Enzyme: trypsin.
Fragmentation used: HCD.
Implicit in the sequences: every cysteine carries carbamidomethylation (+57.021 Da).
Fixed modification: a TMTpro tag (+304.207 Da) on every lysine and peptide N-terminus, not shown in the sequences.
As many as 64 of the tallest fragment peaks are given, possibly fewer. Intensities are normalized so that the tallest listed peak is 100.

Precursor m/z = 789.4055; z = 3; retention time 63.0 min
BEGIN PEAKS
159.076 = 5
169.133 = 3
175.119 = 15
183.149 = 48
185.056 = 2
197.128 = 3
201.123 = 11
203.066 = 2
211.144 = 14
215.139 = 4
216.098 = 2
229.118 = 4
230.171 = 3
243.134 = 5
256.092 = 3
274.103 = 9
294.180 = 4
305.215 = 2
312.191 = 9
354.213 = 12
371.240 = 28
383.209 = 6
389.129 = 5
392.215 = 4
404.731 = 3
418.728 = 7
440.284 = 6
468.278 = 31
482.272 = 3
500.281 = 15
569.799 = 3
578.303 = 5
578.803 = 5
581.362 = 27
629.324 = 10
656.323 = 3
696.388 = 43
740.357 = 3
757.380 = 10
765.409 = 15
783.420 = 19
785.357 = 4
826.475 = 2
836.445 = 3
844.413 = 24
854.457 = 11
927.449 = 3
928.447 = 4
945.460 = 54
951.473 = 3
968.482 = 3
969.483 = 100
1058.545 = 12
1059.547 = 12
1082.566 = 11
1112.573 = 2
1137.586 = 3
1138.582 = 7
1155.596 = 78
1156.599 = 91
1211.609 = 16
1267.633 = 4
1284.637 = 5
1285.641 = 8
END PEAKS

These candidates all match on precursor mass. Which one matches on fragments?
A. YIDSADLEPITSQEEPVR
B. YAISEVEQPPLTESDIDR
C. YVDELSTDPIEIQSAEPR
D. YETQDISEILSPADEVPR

Selected: A, YIDSADLEPITSQEEPVR.

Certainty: confident
What each peak is: 159.076 int SA; 169.133 int PV-CO; 175.119 y1; 183.149 int PI-CO; 185.056 int DS-H2O; 197.128 int PV; 201.123 int ID-CO; 203.066 int DS; 211.144 int PI; 215.139 int IT; 216.098 int SQ; 229.118 int ID; 243.134 int LE; 256.092 int DSA-H2O; 274.103 int DSA; 294.180 int PIT-H2O; 305.215 intact tag; 312.191 int PIT; 354.213 y3-NH3; 371.240 y3; 389.129 int DSAD; 440.284 a1; 468.278 b1; 482.272 y4-H2O; 500.281 y4; 578.303 y10^2; 578.803 y10^2 M+1; 581.362 b2; 629.324 y5; 656.323 int PITSQE; 696.388 b3; 740.357 y6-NH3; 757.380 y6; 765.409 b4-H2O; 783.420 b4; 836.445 b5-H2O; 844.413 y7; 854.457 b5; 927.449 y8-H2O; 945.460 y8; 951.473 b6-H2O; 969.483 b6; 1058.545 y9; 1059.547 y9 M+1; 1082.566 b7; 1137.586 y10-H2O; 1138.582 y10-NH3; 1155.596 y10; 1156.599 y10 M+1; 1211.609 b8; 1284.637 y11; 1285.641 y11 M+1